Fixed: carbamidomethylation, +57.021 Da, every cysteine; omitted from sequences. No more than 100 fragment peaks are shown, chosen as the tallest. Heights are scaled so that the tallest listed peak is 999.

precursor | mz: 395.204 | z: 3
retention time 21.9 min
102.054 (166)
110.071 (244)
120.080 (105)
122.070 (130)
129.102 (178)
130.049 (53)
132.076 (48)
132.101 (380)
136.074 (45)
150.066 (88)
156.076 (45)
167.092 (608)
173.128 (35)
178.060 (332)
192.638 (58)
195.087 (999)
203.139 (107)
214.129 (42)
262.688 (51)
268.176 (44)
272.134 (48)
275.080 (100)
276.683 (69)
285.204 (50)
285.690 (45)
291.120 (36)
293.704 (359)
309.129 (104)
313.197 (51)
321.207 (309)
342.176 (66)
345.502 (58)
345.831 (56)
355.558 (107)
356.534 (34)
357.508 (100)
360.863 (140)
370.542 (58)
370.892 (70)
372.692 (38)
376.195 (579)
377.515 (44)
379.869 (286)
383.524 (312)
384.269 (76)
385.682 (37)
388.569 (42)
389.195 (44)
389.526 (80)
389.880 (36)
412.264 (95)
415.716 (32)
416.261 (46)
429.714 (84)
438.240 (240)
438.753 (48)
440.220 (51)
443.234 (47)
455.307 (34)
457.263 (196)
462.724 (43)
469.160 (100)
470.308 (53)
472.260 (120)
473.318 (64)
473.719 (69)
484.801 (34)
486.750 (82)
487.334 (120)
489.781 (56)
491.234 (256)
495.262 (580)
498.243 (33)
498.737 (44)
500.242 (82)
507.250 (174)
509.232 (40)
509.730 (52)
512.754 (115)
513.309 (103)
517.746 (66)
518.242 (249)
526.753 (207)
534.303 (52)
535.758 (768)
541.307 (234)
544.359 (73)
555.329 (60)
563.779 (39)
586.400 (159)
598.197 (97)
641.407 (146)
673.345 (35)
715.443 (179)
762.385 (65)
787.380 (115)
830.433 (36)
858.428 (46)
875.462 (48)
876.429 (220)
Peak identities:
y1 +L: 132.101
y2 +A: 203.139
y4 +RK: 487.334
y5 +V: 586.400
y5++: 293.704
y6 +E: 715.443
y7++ +C: 438.240
y8++ +N: 495.262
y9+++ +H: 376.195
b2 +GH: 195.087
b3 +N: 309.129
b4 +C: 469.160
b5 +E: 598.197
b8++ +VRK: 491.234
b9++ +A: 526.753
y4-NH3: 470.308
y8-NH3++: 486.750
b3-H2O: 291.120
b9-H2O++: 517.746
b9-NH3++: 518.242
a2: 167.092
prec-H2O+++: 389.195
prec-NH3+++: 389.526
internal NC: 275.080
internal RK: 285.204
internal VRK: 384.269
internal VRKA: 455.307
internal EVRK: 513.309
immonium E: 102.054
immonium H: 110.071
Top candidate: GHNCEVRKAL
Match confidence: 0.99
Mods: only the fixed ones
Formula: C48H82N18O15S
Neutral mass: 1182.590 Da
Residues whose order the peaks leave open: R7-K8

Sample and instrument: Sample species: Homo sapiens. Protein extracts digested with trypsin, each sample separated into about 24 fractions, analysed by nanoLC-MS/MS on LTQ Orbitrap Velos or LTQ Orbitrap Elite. Spectra were acquired by HCD fragmentation.